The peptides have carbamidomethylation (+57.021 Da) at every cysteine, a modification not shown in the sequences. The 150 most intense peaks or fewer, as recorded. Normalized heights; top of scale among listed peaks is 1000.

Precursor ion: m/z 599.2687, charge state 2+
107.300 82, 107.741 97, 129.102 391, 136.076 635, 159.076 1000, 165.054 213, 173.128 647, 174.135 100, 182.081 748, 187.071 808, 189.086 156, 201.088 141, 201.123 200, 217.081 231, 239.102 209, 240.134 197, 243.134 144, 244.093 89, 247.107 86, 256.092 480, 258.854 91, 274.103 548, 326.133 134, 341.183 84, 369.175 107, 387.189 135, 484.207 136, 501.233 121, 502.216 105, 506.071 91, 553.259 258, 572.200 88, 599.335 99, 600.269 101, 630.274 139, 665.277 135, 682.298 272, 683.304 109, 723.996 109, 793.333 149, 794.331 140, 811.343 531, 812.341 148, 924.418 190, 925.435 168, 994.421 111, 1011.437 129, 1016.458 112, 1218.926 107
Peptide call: DASLEEKDQY
Confidence in the match: 99%
Monoisotopic mass: 1196.5197 Da
Mass error: +2.6 ppm
Matched intensity: 70%
Protein match: Golgin subfamily A member 4 (GOLGA4, Q13439)
Residues: 211-220
Species: Homo sapiens
Measured neutral mass: 1196.523 Da
Residues whose order the peaks leave open: D1-A2, K7-Q9
What each peak is:
136.076,imm Y
159.076,a2+
173.128,int(SL-CO)
182.081,y1+
187.071,b2+
201.123,int(SL)
243.134,int(LE)
244.093,int(DQ)
256.092,b3-H2O+
274.103,b3+
369.175,b4-H2O+
387.189,b4+
501.233,int(EKDQ)
502.216,int(EEKD)
553.259,y4+
665.277,y5-NH3+
682.298,y5+
683.304,y5+ iso1
793.333,y6-H2O+
794.331,y6-H2O+ iso1
811.343,y6+
812.341,y6+ iso1
924.418,y7+
994.421,y8-NH3+
1016.458,b9+

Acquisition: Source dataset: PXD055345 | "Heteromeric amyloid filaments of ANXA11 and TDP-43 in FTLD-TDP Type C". The material is from Homo sapiens. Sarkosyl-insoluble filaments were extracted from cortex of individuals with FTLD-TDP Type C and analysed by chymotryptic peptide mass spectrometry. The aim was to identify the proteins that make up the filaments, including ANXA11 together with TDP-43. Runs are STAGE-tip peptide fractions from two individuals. The sample: material: prefrontal cortex, sarkosyl-insoluble filament extract; clinical group: FTLD-TDP type C; extract: sarkosyl-insoluble, chymotrypsin digest; fraction: 5. The proteins had been digested by chymotrypsin. The mass spectrometer used was Q Exactive Plus, with HCD as the fragmentation method.